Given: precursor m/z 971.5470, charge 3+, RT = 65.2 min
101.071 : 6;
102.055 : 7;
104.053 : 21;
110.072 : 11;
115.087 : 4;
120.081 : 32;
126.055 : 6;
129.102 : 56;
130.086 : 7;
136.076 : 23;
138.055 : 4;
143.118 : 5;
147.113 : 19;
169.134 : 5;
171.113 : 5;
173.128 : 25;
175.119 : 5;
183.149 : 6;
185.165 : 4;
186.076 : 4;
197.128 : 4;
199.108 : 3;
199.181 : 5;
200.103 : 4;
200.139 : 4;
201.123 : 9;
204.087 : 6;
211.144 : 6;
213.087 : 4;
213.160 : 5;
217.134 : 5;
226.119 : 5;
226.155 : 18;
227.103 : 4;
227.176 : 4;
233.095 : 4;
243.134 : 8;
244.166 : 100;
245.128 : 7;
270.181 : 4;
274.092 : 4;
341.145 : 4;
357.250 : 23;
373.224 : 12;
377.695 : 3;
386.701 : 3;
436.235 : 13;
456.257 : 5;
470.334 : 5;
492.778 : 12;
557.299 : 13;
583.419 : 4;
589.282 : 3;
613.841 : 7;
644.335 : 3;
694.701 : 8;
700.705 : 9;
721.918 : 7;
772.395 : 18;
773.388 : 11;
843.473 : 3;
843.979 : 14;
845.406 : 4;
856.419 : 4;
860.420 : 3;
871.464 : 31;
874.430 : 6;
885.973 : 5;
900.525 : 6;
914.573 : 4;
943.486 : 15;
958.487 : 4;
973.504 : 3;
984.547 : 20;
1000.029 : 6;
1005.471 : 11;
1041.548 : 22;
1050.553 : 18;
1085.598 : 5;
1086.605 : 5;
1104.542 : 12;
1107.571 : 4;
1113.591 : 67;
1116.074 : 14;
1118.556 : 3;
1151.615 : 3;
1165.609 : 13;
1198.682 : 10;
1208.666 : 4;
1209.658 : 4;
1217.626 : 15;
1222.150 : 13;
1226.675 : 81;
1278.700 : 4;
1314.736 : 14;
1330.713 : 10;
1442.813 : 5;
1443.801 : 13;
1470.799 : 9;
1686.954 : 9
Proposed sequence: RVAESTQVLELPFKGDDITMVLILPK, almost certain, 99%
Modifications: none | Chemical formula: C132H222N32O39S | Calculated mass: 2911.6093 Da | Mass error: +3.4 ppm | Explained intensity: 76% | Bonds covered: 19 of 25 | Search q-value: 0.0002 | From protein: Antithrombin-III (SERPINC1, P41361) | Residues: 295-320 | Organism: Bos taurus
Peaks accounted for: 101.071 (imm(Q)) | 102.055 (imm(E)) | 104.053 (imm(M)) | 120.081 (b2-NH3(2+)) | 129.102 (y1-H2O) | 130.086 (y1-NH3) | 143.118 (VA-CO internal) | 147.113 (y1) | 171.113 (VA internal) | 183.149 (LP-CO internal) | 185.165 (VL-CO internal) | 199.181 (LI-CO internal) | 211.144 (LP internal) | 213.160 (VL internal) | 217.134 (PF-CO internal) | 226.155 (y2-H2O) | 227.176 (LI internal) | 233.095 (TM internal) | 243.134 (LE internal) | 244.166 (y2) | 245.128 (PF internal) | 357.250 (y3) | 373.224 (PFK internal) | 377.695 (b7-H2O(2+)) | 386.701 (b7(2+)) | 436.235 (b8(2+)) | 456.257 (b4) | 470.334 (y4) | 492.778 (b9(2+)) | 557.299 (b10(2+)) | 583.419 (y5) | 613.841 (b11(2+)) | 644.335 (b6) | 721.918 (y13(2+)) | 772.395 (b7) | 843.473 (a8) | 843.979 (y15(2+)) | 871.464 (b8) | 885.973 (b16(2+)) | 900.525 (y16(2+)) | 914.573 (y8) | 943.486 (b17(2+)) | 984.547 (b9) | 1000.029 (b18(2+)) | 1041.548 (b19-H2O(2+)) | 1050.553 (b19(2+)) | 1085.598 (a10) | 1086.605 (a10 isotope) | 1113.591 (b10) | 1116.074 (b20(2+)) | 1165.609 (b21(2+)) | 1198.682 (a11) | 1208.666 (b11-H2O) | 1209.658 (b11-NH3) | 1222.150 (b22(2+)) | 1226.675 (b11) | 1278.700 (b23(2+)) | 1314.736 (y12) | 1470.799 (b13) | 1686.954 (y15)

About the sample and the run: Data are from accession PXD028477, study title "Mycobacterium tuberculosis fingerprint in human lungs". Organisms in this study: Homo sapiens and Mycobacterium tuberculosis H37Rv. Experimental condition: material: exhaled breath condensate; extract: total protein, trypsin digest. Enzyme: trypsin. Acquisition instrument: Q Exactive HF-X.